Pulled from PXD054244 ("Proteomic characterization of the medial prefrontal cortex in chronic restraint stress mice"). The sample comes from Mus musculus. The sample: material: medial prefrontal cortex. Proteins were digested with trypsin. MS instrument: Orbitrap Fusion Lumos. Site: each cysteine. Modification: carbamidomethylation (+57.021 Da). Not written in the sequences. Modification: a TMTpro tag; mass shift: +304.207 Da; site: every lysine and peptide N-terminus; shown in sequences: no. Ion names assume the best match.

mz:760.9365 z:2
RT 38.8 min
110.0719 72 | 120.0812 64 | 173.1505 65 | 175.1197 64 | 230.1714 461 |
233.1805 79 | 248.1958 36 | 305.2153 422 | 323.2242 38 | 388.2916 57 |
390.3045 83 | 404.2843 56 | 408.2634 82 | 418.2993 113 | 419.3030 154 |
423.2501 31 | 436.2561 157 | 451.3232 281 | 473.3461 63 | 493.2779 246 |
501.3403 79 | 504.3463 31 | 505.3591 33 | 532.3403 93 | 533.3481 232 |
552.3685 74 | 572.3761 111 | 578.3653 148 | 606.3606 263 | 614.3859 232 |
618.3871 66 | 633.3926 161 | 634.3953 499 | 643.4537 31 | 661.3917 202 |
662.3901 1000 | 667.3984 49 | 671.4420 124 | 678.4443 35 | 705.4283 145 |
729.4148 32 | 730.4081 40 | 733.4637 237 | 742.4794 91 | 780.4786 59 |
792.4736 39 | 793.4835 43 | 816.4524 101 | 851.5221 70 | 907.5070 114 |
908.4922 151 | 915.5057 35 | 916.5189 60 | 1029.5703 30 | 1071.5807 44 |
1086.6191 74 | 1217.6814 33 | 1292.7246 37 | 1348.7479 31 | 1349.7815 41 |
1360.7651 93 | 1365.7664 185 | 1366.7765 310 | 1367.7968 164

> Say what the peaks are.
[(451.3232, "y1"), (614.3859, "y2"), (729.4148, "y3"), (816.4524, "y4"), (915.5057, "y5"), (436.2561, "b1"), (493.2779, "b2"), (606.3606, "b3"), (705.4283, "b4"), (792.4736, "b5"), (408.2634, "a1"), (578.3653, "a3"), (305.2153, "intact tag")]

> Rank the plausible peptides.
MGIVSDYK, probability 99%